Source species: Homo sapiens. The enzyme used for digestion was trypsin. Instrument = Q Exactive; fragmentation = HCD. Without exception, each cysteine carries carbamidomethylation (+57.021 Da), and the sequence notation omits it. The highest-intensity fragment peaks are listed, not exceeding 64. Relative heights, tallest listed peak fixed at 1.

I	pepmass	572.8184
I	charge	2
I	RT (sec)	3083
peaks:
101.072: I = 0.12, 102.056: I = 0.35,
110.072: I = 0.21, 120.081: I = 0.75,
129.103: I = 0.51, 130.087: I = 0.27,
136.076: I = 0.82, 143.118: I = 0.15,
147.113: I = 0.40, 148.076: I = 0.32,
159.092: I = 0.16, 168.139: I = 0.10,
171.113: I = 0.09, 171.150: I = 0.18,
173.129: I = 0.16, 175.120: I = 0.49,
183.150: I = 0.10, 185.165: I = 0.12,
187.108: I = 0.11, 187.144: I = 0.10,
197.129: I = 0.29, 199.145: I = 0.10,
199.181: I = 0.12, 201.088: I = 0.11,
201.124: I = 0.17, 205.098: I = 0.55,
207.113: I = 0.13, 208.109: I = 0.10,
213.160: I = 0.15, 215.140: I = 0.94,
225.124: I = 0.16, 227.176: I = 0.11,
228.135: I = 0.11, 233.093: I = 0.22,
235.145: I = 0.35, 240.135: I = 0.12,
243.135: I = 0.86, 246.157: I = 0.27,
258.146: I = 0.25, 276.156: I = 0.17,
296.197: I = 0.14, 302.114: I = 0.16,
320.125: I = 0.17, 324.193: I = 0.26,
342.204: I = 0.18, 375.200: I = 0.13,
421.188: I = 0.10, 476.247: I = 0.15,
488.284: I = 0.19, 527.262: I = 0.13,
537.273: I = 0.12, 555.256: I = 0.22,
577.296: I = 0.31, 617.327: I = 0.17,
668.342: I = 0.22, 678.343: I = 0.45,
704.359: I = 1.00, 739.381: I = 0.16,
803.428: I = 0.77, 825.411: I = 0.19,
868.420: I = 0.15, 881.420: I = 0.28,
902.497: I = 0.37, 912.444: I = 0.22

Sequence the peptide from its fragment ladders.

The neutral mass is 1143.622 Da for the 2+ precursor at m/z 572.8184.

Here is the y series, read from the C-terminus and starting from water plus a proton (19.018):
y1 175.120: +156.102 = R
y2 246.157: +71.037 = A
y3 375.200: +129.043 = E
y4 488.284: +113.084 = L/I
y5 617.327: +129.043 = E
y6 704.359: +87.032 = S
y7 803.428: +99.069 = V
y8 902.497: +99.069 = V
Gap between the last y ion and the whole peptide (MH+): 242.13 = a gap that fits E + L/I, or K + N (order open)

The b series is read from the N-terminus and starts from a proton (1.007):
b2 243.135: +242.128 = a gap that fits E + L/I, or K + N (order open)
b3 342.204: +99.069 = V

Partial sequence: {242.128}VVSELEAR. Each L may be isoleucine.

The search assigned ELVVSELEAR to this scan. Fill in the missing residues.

EL weighs 242.127, for the gap of 242.128.
Whole peptide: calculated 1143.614 Da, measured 1143.622.

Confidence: 99%
Annotated peaks:
  175.120 y1 +R
  246.157 y2 +A
  375.200 y3 +E
  488.284 y4 +L
  617.327 y5 +E
  704.359 y6 +S
  803.428 y7 +V
  902.497 y8 +V
  243.135 b2 +EL
  342.204 b3 +V
  225.124 b2-H2O
  324.193 b3-H2O
  102.056 a1
  215.140 a2